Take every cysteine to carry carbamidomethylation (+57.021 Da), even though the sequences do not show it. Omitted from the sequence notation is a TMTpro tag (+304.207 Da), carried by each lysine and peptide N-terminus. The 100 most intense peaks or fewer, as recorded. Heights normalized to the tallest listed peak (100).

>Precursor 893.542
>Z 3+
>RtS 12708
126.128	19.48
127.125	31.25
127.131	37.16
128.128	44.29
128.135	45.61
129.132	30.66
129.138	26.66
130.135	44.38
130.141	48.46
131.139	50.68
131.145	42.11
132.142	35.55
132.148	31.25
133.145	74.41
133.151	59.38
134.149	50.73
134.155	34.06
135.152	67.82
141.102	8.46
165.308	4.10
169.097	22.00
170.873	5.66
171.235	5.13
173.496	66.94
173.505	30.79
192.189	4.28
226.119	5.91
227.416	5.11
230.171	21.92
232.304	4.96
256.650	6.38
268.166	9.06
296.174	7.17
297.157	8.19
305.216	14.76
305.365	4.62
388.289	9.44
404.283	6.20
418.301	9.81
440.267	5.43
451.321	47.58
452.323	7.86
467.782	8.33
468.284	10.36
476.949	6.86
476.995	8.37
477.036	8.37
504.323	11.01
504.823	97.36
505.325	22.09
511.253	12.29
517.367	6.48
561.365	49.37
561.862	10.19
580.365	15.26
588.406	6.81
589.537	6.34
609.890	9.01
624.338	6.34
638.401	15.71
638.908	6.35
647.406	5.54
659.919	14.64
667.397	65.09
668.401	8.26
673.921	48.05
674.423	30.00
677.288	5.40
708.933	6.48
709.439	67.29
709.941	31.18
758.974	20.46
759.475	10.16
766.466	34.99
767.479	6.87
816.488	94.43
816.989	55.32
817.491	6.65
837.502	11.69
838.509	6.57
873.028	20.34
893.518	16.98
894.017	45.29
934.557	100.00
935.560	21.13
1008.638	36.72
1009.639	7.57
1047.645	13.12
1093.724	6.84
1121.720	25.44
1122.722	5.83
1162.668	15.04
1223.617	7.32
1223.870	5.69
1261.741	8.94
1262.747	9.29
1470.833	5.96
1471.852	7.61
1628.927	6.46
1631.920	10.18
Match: KGVN(deam)LPGAAVDLPAVSEK (90%)
Formula: C102[13C]21H207N23[15N]6O35
Calculated monoisotopic mass: 2677.5836 Da
Backbone bonds with an ion: 14 of 17
Species: Mus musculus
Stretches of unproven order: K1-N4
Annotated peaks: y6 = 934.557 | b4²⁺ = 504.823 | b11²⁺ = 816.488 | tag reporter = 133.145 | tag reporter = 135.152 | b9²⁺ = 709.439 | y3 = 667.397 | tag reporter = 133.151 | b11²⁺ iso1 = 816.989 | tag reporter = 134.149 | tag reporter = 131.139 | b5²⁺ = 561.365 | tag reporter = 130.141 | b8²⁺ = 673.921 | y1 = 451.321 | tag reporter = 128.135 | tag reporter = 130.135 | tag reporter = 128.128 | tag reporter = 131.145 | tag reporter = 127.131 | b4 = 1008.638 | tag reporter = 132.142 | y4 = 766.466 | tag reporter = 134.155 | tag reporter = 127.125 | tag reporter = 132.148 | b9²⁺ iso1 = 709.941 | tag reporter = 129.132 | b8²⁺ iso1 = 674.423 | tag reporter = 129.138 | b5 = 1121.720 | b4²⁺ iso1 = 505.325 | internal-PA = 169.097 | y6 iso1 = 935.560 | b10²⁺ = 758.974 | b12²⁺ = 873.028 | tag reporter = 126.128 | b7²⁺ = 638.401 | y2 = 580.365 | y8 = 1162.668 | intact tag = 305.216 | y7 = 1047.645 | internal-PGAAVD = 511.253 | y5 = 837.502 | b5²⁺ iso1 = 561.862 | b10²⁺ iso1 = 759.475 | y9 iso1 = 1262.747 | internal-LPG = 268.166 | b6²⁺ = 609.890 | y9 = 1261.741 | internal-PA-CO = 141.102 | y6²⁺ = 467.782 | y3 iso1 = 668.401 | internal-PGAA = 297.157 | y1 iso1 = 452.323 | b4 iso1 = 1009.639 | a5 = 1093.724 | b11²⁺ iso2 = 817.491 | y5 iso1 = 838.509 | b7²⁺ iso1 = 638.908 | internal-PGA = 226.119 | b5 iso1 = 1122.722

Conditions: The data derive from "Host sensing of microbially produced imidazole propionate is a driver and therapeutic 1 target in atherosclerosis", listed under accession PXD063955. Sampled organism(s): Mus musculus. Digest: trypsin. Tandem mass spectra were obtained on Orbitrap Fusion by means of HCD fragmentation.